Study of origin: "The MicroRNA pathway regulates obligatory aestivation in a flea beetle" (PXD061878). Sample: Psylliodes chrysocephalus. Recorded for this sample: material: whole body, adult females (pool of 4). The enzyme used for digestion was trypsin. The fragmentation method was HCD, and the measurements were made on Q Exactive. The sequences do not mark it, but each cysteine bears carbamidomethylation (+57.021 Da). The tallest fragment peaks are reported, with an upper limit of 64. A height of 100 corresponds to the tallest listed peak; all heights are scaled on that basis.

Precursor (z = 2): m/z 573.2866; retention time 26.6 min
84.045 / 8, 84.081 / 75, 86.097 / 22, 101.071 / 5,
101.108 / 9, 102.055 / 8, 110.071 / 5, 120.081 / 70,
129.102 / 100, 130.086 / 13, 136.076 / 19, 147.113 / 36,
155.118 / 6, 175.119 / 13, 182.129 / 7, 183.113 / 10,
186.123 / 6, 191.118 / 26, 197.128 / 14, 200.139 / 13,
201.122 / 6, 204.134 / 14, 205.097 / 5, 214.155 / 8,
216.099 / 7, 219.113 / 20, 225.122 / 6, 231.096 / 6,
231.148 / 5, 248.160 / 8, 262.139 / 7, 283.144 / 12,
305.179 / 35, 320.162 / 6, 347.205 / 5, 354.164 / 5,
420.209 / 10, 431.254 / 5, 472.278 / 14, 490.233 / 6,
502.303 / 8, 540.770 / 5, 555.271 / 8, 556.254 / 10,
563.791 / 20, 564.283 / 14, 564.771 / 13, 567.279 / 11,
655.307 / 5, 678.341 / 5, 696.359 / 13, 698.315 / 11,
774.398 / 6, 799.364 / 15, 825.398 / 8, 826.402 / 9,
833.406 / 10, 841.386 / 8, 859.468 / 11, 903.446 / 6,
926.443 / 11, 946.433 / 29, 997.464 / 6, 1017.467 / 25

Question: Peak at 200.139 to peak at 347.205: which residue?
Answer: Gap 147.066: phenylalanine (F), residue mass 147.068.

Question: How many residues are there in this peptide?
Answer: 10 residues in total.

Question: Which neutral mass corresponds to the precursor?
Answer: Using (m/z − 1.00728) × 2, the mass is 1144.559 Da.

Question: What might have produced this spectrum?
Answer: KAFTMFDTGK
Estimated confidence: 99%

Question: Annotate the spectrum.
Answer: [(147.113, "y1"), (204.134, "y2"), (305.179, "y3"), (420.209, "y4"), (567.279, "y5"), (698.315, "y6"), (799.364, "y7"), (946.433, "y8"), (1017.467, "y9"), (200.139, "b2"), (347.205, "b3"), (841.386, "b7"), (129.102, "y1-H2O"), (130.086, "y1-NH3"), (186.123, "y2-H2O"), (182.129, "b2-H2O"), (183.113, "b2-NH3"), (101.108, "a1"), (564.283, "parent-H2O(2+)"), (564.771, "parent-NH3(2+)"), (320.162, "internal AFT"), (84.081, "imm K-NH3"), (120.081, "imm F")]

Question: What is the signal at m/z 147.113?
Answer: Peak m/z 147.113 -> y1: the last residue (K), charge 1+.